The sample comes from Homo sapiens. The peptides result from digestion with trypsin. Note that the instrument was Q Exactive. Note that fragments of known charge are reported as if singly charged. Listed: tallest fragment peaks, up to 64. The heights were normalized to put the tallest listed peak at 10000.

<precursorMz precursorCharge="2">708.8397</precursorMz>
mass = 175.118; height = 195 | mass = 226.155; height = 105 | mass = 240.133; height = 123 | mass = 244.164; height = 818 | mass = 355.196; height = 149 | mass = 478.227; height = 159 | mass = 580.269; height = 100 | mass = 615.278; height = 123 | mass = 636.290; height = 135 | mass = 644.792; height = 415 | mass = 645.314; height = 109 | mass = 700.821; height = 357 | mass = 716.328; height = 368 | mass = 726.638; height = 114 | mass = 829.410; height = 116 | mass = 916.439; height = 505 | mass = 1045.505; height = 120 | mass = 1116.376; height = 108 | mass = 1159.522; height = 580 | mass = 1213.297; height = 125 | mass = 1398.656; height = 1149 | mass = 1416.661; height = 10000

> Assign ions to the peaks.
y1 +R at 175.12; y4 +STD at 478.23; y5 +H at 615.28; y6 +T at 716.33; y7 +L at 829.41; y8 +S at 916.44; y9 +E at 1045.51; y10 +N at 1159.52; y10^2 at 580.27; y11^2 +E at 644.79; b2-H2O at 240.13; precursor at 1416.66

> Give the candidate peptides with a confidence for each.
KENESLTHSTDR (secure)

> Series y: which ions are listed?
y1, y4, y5, y6, y7, y8, y9, y10 and y11.